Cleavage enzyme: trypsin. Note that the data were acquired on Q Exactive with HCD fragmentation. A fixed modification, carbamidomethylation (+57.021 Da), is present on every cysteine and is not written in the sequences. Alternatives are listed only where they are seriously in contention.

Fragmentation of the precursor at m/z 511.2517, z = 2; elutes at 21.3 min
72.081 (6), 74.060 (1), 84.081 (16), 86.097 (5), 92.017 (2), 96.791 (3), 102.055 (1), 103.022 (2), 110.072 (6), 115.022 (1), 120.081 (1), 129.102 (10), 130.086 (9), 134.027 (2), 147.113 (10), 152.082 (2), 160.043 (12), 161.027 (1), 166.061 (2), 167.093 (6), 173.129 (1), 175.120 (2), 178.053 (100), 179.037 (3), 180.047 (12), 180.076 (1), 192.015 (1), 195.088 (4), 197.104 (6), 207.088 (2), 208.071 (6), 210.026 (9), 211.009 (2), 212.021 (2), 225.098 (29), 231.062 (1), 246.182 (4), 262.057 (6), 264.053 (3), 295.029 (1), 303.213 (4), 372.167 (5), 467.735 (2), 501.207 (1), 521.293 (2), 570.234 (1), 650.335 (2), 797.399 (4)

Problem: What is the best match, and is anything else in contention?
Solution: SHFESSTVK [very high, 99%]

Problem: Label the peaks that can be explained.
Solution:
225.10: b2
84.08: imm K-17
129.10: y1-18
147.11: y1
130.09: y1-17
110.07: imm H
197.10: a2
72.08: imm V
372.17: b3
797.40: y7
246.18: y2
207.09: b2-18
521.29: y5
467.74: y8^2
650.34: y6
501.21: b4
570.23: b5-18
120.08: imm F
102.06: imm E
74.06: imm T

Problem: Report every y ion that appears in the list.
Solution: y1, y2, y5, y6, y7 and y8.

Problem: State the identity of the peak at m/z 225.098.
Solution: Identity of m/z 225.098: b2 - the first 2 residues (SH), charge 1+.

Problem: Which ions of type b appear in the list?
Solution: b2, b3 and b4.

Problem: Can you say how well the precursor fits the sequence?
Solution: The m/z calculates to 511.2511, so the error is +1.2 ppm.